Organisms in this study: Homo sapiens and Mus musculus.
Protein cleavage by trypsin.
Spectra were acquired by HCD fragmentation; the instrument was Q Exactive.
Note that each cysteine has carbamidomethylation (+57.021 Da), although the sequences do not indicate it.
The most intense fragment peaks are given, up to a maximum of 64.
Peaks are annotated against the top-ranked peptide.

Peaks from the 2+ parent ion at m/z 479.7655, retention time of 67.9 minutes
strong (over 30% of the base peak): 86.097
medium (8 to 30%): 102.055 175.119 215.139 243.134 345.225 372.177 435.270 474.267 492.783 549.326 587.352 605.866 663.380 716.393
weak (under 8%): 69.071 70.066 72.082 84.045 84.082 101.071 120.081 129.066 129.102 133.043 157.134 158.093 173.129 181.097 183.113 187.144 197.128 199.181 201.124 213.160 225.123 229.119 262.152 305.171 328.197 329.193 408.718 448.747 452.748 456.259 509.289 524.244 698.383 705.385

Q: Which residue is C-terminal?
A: R, arginine.

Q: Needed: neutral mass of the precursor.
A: 957.516 Da, which is the difference m/z − 1.00728 multiplied by 2.

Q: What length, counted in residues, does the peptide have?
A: Residue count: 8.

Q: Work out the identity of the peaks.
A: y1 at 175.119, y3 at 345.225, y4 at 474.267, y5 at 587.352, y6 at 716.393, b2 at 243.134, b3 at 372.177, y1-17 at 158.093, y3-17 at 328.197, y4-18 at 456.259, y6-18 at 698.383, b2-18 at 225.123, a1 at 102.055, a2 at 215.139, imm E-18 at 84.045, imm L/I at 86.097

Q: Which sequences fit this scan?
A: ELELEGLR
P(correct): 0.95
Other candidates: -

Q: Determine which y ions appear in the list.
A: y1, y3, y4, y5 and y6.

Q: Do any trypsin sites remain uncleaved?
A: Count: 0.

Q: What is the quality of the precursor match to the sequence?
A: theoretical_mz=479.7638; error=+3.5 ppm.